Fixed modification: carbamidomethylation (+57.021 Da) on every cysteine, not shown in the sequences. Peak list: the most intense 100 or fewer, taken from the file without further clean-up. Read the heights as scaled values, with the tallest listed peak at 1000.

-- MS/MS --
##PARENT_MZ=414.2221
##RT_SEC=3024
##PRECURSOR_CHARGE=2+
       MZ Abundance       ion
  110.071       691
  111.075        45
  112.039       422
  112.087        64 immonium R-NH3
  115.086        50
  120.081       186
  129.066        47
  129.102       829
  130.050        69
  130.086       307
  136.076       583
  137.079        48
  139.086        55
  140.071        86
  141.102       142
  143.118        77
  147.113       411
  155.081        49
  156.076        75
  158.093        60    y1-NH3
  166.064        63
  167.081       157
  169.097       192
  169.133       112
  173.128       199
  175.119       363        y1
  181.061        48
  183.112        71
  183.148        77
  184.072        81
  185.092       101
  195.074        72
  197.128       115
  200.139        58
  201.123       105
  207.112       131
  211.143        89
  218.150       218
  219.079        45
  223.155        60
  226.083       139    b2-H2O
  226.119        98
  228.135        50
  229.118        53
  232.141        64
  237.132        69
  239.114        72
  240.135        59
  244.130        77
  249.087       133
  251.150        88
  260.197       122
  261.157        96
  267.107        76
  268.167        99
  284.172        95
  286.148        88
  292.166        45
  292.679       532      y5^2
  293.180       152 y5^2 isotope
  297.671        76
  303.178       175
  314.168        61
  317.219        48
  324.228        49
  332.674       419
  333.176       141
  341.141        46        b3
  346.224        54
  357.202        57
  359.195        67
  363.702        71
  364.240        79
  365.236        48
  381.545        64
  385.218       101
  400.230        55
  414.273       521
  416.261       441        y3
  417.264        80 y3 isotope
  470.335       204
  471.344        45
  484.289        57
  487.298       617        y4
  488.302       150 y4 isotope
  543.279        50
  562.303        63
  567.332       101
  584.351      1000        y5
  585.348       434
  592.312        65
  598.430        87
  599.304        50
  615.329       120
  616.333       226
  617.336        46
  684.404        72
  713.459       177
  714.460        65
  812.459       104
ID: ENPAQIR
Match confidence: 90%
PTMs: none; Backbone bonds with an ion: 4 of 6; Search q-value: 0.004; Order not shown by the fragments: E1-N2, Q5-I6

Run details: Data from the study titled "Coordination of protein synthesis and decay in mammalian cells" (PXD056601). Species: Mus musculus. The protease here was trypsin. MS/MS on Orbitrap Exploris 480, fragmentation by HCD.